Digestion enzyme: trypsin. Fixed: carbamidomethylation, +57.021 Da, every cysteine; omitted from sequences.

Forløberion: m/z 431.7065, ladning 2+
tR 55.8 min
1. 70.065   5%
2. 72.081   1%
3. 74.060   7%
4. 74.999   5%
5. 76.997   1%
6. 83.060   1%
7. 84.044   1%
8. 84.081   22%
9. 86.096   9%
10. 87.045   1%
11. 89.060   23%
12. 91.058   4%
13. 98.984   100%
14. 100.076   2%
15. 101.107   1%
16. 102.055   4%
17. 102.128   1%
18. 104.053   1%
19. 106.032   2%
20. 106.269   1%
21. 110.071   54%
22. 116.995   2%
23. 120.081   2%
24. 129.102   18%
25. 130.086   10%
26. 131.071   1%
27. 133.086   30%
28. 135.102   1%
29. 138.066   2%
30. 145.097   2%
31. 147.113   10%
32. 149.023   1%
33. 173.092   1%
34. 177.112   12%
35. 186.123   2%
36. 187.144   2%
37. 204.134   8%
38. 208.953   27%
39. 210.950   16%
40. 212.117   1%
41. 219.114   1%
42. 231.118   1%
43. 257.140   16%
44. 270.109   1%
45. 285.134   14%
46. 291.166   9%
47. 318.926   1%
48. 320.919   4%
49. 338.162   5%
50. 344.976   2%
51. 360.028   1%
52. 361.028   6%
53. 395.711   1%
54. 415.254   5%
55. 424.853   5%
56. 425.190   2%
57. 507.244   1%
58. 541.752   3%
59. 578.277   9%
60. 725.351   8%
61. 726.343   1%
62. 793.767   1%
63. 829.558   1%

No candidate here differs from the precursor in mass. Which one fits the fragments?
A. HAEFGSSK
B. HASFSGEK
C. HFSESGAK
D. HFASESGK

D fits best. The matched b and y ions number 2 for A, 2 for B, 4 for C and 7 for D.

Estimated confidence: 99%
Annotated peaks:
- 147.113: y1
- 204.134: y2
- 291.166: y3
- 507.244: y5
- 578.277: y6
- 725.351: y7
- 285.134: b2
- 129.102: y1-18
- 130.086: y1-17
- 186.123: y2-18
- 338.162: b3-18
- 425.190: b4-18
- 257.140: a2
- 84.044: immonium E-18
- 84.081: immonium K-17
- 101.107: immonium K
- 102.055: immonium E
- 110.071: immonium H
- 120.081: immonium F